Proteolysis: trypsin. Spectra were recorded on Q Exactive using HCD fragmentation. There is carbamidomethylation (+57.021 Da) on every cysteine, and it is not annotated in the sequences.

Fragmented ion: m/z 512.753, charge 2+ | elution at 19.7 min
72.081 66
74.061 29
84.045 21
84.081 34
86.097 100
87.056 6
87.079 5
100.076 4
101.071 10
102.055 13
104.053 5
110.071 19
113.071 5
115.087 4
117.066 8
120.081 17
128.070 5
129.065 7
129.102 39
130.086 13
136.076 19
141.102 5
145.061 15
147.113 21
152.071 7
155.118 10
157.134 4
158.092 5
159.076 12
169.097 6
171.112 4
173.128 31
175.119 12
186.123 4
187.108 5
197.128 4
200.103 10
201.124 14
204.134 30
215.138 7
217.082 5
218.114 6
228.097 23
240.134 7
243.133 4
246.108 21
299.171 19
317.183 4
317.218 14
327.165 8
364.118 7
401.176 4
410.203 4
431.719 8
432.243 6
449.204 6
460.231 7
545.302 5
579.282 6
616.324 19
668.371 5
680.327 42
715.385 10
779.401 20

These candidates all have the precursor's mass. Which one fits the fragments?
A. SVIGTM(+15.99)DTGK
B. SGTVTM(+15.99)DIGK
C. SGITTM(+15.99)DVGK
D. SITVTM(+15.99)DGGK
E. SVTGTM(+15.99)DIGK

B

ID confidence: firm
Interpreted peaks: 86.10 -> Imm-L/I; 72.08 -> Imm-V; 680.33 -> y6; 129.10 -> y1-H2O; 84.08 -> Imm-K-NH3; 173.13 -> internal TV-CO; 204.13 -> y2; 74.06 -> Imm-T; 228.10 -> b3-H2O; 246.11 -> b3; 147.11 -> y1; 779.40 -> y7; 145.06 -> b2; 201.12 -> internal TV; 317.22 -> y3; 130.09 -> y1-NH3; 159.08 -> internal GT; 117.07 -> a2; 327.17 -> b4-H2O; 431.72 -> y8-H2O^2; 460.23 -> y9-H2O^2; 364.12 -> internal TM(+15.99)D; 432.24 -> y4; 579.28 -> y5; 218.11 -> a3; 449.20 -> internal TVTM(+15.99); 187.11 -> y2-NH3; 104.05 -> Imm-M; 171.11 -> internal IG; 186.12 -> y2-H2O